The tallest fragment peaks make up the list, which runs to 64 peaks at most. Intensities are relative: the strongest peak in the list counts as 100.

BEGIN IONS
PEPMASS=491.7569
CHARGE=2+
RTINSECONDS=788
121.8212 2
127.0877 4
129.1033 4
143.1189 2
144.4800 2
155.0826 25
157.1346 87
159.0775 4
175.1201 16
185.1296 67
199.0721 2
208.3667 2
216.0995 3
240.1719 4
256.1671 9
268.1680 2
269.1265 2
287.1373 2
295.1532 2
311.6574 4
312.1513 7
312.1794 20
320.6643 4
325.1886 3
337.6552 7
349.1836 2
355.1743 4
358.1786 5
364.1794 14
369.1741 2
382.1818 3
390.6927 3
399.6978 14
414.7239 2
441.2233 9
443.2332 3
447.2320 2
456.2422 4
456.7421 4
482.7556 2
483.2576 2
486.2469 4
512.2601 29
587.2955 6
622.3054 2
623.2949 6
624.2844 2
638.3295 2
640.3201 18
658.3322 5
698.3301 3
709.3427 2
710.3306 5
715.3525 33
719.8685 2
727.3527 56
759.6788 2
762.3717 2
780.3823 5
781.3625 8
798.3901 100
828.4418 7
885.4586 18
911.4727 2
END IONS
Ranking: {"ALASQAEHR": 0.99}
Modified residues: none | Elemental formula: C40H67N15O14 | Calculated monoisotopic mass: 981.4992 Da | From protein: Protein purity of essence (LOC113494523, A0A7E5VK81) | Protein positions: 3911-3919 | Species: Trichoplusia ni | Observed mass: 981.499 Da | Order not shown by the fragments: none
Peaks accounted for:
* 157.1346 = a2
* 159.0775 = int. AS
* 175.1201 = y1
* 185.1296 = b2
* 216.0995 = int. SQ
* 256.1671 = b3
* 269.1265 = int. ASQ-H2O
* 287.1373 = int. ASQ
* 295.1532 = y2-NH3
* 311.6574 = y5-H2O^2
* 312.1513 = y5-NH3^2
* 312.1794 = y2
* 320.6643 = y5^2
* 325.1886 = b4-H2O
* 355.1743 = y6-H2O^2
* 364.1794 = y6^2
* 390.6927 = y7-H2O^2
* 399.6978 = y7^2
* 441.2233 = y3
* 447.2320 = y8-H2O^2
* 456.2422 = y8^2
* 456.7421 = y8^2+i
* 482.7556 = precursor-H2O^2
* 483.2576 = precursor-H2O^2+i
* 512.2601 = y4
* 622.3054 = y5-H2O
* 623.2949 = y5-NH3
* 640.3201 = y5
* 709.3427 = y6-H2O
* 710.3306 = y6-NH3
* 727.3527 = y6
* 780.3823 = y7-H2O
* 781.3625 = y7-NH3
* 798.3901 = y7
* 911.4727 = y8

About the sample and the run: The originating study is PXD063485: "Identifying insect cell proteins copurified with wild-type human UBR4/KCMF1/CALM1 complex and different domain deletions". Species: Trichoplusia ni. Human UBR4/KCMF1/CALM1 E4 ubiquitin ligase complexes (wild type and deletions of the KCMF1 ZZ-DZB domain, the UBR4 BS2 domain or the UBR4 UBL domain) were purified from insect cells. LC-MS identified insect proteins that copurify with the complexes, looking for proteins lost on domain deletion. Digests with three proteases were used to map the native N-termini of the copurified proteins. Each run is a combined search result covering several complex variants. Experimental condition: strain: High Five cells; material: purified recombinant human UBR4/KCMF1/CALM1 complex with copurified insect proteins; extract: HisTrap affinity and size-exclusion purification. For digestion, trypsin was used. Instrument: Orbitrap Exploris 480 (fragmentation by HCD).